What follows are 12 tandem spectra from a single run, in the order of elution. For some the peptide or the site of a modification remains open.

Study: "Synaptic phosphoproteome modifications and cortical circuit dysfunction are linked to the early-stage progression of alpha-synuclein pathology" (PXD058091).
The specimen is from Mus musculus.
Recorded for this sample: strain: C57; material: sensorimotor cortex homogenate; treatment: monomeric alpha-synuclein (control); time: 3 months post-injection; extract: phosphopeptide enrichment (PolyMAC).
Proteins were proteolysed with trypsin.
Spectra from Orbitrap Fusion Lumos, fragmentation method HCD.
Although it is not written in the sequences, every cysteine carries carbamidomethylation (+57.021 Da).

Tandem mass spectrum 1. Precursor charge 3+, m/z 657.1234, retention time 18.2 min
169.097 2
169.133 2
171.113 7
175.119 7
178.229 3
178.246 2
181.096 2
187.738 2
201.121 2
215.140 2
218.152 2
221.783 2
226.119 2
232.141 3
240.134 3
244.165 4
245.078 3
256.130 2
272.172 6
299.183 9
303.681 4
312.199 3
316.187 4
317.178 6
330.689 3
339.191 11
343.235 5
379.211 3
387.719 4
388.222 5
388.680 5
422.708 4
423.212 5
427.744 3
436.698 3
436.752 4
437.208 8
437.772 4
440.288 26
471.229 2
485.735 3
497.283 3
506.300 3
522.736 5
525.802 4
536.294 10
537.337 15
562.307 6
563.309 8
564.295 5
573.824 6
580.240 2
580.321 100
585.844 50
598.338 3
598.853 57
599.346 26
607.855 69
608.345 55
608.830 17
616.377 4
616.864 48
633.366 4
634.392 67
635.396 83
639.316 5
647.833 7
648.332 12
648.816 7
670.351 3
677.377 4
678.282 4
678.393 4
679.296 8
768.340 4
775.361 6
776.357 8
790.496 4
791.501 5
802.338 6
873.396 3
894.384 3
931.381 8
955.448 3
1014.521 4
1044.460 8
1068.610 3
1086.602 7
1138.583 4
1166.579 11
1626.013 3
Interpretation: unknown

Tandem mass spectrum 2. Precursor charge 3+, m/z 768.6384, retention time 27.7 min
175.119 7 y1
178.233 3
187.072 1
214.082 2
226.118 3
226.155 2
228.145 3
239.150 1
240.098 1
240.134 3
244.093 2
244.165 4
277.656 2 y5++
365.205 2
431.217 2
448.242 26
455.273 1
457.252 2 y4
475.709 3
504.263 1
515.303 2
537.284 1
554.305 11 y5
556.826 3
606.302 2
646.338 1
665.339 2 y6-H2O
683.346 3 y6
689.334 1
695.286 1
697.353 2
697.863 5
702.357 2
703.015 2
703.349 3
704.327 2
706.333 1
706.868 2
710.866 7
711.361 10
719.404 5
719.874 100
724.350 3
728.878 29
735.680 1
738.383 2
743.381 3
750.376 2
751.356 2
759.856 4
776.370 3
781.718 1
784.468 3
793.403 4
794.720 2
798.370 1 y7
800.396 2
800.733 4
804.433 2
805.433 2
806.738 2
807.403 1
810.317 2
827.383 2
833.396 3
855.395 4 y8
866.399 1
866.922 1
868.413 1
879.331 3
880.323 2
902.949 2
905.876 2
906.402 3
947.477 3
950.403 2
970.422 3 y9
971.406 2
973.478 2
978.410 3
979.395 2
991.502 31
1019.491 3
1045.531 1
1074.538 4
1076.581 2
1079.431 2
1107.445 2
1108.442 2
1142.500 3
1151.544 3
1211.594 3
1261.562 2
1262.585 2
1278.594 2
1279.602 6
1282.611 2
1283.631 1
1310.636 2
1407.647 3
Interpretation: MREDY[Phospho]DSVEQDGDEPGPQR as its M+1 isotope (prob. 90%)

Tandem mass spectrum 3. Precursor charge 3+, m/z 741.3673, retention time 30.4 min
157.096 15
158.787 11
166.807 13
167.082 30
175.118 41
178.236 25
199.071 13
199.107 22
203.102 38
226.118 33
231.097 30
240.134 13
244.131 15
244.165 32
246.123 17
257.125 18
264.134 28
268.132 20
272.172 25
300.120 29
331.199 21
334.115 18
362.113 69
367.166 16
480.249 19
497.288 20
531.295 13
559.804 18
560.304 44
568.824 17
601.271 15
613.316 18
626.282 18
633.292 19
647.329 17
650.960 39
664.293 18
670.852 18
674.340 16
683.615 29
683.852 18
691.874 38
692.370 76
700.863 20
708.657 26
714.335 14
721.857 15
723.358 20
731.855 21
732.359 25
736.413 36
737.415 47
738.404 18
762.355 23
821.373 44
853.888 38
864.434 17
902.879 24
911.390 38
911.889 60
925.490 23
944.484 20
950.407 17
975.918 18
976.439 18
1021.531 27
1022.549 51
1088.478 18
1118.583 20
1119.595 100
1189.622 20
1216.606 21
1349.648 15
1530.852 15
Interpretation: no confident match

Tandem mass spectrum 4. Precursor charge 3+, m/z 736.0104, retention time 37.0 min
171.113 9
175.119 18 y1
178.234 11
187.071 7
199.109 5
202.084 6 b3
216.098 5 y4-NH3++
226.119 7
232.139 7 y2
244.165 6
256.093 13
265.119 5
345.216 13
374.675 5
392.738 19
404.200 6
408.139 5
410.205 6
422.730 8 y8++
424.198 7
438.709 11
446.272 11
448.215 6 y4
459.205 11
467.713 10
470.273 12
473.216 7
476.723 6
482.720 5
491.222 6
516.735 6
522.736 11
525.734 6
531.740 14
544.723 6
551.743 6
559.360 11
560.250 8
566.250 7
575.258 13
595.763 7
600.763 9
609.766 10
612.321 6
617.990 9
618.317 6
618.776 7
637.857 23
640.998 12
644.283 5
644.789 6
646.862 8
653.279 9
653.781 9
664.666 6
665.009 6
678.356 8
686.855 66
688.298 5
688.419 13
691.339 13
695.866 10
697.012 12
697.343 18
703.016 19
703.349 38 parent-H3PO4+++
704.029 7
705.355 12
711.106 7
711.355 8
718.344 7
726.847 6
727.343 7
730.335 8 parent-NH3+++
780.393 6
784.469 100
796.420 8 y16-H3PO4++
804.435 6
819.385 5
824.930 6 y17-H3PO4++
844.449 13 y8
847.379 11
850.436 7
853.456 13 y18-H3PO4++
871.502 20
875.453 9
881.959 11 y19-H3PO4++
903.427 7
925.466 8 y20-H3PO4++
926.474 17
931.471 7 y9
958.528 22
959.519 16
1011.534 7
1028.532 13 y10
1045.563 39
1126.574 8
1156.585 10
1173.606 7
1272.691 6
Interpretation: SGGGSGGGAARPVS[Phospho]PSPSVLSEGR (prob. 90%)
Looks chimeric with: DAS[Phospho]PGRGSHSQSSSPGALTLGR, charge 3, m/z 735.67; its peaks: b2 187.071, y4 446.272, y8 784.469, y9 871.502, y10 958.528, y11 1045.563

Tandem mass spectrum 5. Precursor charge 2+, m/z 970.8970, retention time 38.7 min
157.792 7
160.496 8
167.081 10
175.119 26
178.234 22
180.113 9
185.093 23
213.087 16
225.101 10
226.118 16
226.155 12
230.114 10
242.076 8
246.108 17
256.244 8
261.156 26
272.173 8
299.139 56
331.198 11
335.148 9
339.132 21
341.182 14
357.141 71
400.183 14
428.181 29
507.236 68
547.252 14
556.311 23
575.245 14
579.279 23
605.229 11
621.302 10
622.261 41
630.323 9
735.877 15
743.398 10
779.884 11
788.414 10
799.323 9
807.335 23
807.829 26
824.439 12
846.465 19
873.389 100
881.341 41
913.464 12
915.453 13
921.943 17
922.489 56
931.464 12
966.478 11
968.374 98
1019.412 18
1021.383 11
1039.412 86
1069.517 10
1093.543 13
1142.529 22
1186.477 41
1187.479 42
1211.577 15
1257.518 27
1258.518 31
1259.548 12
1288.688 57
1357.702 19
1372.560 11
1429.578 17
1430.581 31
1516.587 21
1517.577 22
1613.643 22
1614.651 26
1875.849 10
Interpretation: unidentified
A peptide near this m/z would explain some peaks: YYPSGDAFASGSDDATCR, charge 2, m/z 970.39; its peaks: y1 175.119, y2 335.148, y4 507.236, y5 622.261, y8 881.341, y9 968.374, y10 1039.412, y11 1186.477, y12 1257.518, y15 1516.587, y16 1613.643

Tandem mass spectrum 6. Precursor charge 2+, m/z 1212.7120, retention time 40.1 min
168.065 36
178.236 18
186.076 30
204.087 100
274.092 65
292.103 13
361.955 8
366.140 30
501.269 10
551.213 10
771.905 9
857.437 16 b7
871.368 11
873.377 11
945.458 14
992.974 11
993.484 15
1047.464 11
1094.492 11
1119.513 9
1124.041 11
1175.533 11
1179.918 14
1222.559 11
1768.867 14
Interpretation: QPHFYALLLLLLSNLLLWEK (prob. 35%)

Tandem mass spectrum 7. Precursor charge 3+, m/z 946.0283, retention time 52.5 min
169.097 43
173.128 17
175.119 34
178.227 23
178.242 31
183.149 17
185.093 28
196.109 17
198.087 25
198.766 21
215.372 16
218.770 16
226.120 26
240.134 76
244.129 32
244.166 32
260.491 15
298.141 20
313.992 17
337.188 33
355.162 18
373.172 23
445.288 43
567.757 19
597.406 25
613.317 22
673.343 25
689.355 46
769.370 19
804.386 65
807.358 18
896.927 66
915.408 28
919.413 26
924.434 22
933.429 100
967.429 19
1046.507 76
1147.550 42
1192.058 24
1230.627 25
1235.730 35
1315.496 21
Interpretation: not identified

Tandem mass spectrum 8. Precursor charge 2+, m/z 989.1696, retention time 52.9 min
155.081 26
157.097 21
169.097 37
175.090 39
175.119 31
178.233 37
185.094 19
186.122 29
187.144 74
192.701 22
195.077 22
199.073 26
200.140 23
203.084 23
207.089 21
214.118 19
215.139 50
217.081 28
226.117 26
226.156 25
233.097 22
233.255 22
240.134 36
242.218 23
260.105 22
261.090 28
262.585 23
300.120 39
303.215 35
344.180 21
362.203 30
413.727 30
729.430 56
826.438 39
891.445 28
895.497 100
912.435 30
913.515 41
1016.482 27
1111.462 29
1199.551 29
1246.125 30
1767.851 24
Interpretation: unassigned

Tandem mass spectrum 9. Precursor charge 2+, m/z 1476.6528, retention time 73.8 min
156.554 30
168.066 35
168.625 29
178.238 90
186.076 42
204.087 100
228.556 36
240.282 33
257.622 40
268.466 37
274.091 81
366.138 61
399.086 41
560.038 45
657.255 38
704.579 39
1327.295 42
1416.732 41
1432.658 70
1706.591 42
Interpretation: not identified

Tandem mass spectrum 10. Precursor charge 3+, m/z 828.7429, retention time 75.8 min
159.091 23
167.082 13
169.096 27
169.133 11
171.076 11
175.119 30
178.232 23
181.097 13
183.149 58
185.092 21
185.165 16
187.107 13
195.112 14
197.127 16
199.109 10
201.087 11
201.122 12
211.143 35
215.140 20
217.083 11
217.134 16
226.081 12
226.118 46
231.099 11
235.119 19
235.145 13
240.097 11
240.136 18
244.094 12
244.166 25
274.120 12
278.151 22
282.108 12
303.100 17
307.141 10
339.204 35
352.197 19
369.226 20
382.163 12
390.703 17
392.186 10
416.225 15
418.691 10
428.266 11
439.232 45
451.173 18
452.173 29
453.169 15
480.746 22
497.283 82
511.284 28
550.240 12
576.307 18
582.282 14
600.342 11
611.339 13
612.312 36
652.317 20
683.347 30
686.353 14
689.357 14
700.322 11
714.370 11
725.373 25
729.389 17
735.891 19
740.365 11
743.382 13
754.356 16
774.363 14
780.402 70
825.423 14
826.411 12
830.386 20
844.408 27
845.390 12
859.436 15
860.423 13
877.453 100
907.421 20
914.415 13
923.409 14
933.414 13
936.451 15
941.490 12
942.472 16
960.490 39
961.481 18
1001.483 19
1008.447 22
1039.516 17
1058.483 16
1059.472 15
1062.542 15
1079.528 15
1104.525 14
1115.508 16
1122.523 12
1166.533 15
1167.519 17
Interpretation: unknown

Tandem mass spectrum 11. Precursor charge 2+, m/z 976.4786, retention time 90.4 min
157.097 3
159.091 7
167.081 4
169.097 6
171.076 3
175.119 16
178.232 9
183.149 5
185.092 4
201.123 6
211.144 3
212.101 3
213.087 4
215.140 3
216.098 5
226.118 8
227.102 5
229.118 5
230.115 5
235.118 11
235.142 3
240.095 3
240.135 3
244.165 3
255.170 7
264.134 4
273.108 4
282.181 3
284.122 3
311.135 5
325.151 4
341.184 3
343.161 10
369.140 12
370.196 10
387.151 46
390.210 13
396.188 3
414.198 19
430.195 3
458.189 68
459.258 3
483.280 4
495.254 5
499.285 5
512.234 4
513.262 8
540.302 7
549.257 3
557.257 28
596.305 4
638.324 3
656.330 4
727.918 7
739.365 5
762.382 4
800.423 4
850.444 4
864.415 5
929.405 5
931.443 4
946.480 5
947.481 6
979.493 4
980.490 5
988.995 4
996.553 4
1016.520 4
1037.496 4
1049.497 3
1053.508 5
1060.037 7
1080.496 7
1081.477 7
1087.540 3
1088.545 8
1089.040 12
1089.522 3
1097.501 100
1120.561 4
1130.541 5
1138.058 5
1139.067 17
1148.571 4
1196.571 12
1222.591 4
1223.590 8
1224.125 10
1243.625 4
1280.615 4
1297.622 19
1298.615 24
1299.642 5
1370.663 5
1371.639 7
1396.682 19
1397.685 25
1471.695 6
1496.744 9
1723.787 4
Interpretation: no peptide assigned

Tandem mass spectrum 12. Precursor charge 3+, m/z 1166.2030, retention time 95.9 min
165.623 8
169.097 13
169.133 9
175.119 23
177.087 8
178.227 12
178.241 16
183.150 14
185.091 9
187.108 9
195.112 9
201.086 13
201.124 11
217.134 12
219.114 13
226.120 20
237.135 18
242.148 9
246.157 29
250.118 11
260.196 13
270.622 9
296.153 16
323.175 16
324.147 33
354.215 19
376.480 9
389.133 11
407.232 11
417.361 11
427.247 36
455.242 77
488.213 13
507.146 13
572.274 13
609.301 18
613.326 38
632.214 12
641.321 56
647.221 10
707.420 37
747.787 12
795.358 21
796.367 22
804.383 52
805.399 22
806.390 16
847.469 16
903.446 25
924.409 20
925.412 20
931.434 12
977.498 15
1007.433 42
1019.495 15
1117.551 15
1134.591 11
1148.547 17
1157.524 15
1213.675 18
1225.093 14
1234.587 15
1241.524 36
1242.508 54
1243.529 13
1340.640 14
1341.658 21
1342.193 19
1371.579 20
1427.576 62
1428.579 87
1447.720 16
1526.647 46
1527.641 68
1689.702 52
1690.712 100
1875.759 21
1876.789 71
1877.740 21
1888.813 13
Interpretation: unknown
A peptide near this m/z would explain some peaks: AFVHWYVGEGMEEGEFSEAR, charge 2, m/z 1165.52; its peaks: y1 175.119, b2 219.114, y2 246.157, b4 455.242, y5 609.301, b5 641.321, y7 795.358, b6 804.383, b7 903.446, y8 924.409, y13 1427.576, y14 1526.647, y15 1689.702